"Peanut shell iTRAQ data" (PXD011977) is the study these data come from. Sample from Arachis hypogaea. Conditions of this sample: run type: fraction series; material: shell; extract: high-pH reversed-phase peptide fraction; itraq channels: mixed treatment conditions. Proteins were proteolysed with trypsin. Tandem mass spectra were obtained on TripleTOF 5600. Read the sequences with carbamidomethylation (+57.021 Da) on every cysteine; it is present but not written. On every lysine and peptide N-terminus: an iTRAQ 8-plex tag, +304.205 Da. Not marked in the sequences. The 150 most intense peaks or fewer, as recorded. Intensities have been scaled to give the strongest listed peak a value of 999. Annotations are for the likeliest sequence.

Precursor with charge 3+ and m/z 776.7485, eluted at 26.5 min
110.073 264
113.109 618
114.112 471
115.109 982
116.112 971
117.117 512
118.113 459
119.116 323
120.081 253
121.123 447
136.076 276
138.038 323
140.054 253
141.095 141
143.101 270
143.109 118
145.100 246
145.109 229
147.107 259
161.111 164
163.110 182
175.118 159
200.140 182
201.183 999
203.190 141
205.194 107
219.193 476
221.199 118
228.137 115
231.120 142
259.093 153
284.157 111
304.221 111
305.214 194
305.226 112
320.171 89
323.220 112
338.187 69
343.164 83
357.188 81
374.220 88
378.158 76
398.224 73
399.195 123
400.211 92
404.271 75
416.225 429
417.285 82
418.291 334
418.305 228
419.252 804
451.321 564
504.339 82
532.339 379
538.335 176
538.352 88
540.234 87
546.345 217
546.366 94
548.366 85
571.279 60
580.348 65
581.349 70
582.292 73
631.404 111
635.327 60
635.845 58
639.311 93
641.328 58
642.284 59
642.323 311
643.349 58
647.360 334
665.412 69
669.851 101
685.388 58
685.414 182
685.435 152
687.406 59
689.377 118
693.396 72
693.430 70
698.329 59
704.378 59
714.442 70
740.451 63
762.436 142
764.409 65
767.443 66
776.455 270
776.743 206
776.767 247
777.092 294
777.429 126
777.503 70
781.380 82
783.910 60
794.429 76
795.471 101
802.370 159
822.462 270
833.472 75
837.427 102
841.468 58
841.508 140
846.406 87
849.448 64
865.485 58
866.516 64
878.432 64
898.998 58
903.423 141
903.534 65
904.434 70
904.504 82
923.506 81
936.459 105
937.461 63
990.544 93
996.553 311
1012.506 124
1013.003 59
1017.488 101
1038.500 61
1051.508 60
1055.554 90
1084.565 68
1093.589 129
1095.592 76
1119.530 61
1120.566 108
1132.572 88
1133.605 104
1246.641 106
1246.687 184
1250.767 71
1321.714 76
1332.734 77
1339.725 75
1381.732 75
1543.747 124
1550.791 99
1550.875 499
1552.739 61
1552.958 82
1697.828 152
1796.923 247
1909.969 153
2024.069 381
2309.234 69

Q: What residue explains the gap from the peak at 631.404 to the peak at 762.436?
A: The gap amounts to 131.032; the matching residue is methionine (M) at residue mass 131.040.

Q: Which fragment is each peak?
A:
m/z 175.118: y1+
m/z 416.225: y4+
m/z 642.323: y6+
m/z 996.553: y9+
m/z 669.851: y13++
m/z 783.910: y15++
m/z 1697.828: y16+
m/z 1796.923: y17+
m/z 1909.969: y18+
m/z 419.252: b1+
m/z 532.339: b2+
m/z 631.404: b3+
m/z 762.436: b4+
m/z 990.544: b6+
m/z 1332.734: b10+
m/z 399.195: y4-NH3+
m/z 781.380: y7-NH3+
m/z 1093.589: y10-H2O+
m/z 504.339: a2+
m/z 305.214: intact tag
m/z 113.109: reporter ion
m/z 114.112: reporter ion
m/z 115.109: reporter ion
m/z 116.112: reporter ion
m/z 117.117: reporter ion
m/z 118.113: reporter ion
m/z 119.116: reporter ion
m/z 121.123: reporter ion

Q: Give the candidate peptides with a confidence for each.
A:
1. NIVMVEGGLDVVRPEPGSR - almost certain

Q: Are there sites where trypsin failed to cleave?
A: No missed cleavages.